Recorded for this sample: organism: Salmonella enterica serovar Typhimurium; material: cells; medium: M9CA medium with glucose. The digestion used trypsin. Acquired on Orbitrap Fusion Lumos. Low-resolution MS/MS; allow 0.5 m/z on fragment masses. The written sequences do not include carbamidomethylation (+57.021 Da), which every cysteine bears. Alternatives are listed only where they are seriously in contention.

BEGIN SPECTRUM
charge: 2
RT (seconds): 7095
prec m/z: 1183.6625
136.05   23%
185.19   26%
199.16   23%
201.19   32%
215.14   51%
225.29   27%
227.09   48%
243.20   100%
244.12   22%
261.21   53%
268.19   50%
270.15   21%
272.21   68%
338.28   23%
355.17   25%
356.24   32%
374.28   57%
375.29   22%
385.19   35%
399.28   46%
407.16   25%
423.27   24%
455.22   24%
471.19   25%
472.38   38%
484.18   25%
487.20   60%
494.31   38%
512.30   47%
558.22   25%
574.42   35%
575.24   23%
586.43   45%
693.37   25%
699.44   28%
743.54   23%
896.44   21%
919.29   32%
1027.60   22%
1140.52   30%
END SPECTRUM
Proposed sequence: ELISSPELDNQLTNLIVLLNK - 50%; or EIISSPELDNQLTNLIVLLNK - 50%
I/L variants: identical fragment masses.
Observed mass: 2365.310 Da
Fragment matches, taking the likeliest candidate: a2 = 215.14 | b2-H2O = 225.29 | b2 = 243.20 | y2 = 261.21 | b3-H2O = 338.28 | b3 = 356.24 | y3 = 374.28 | y4 = 487.20 | b5-H2O = 512.30 | y5 = 586.43 | y6 = 699.44 | y16++ = 919.29 | y9 = 1027.60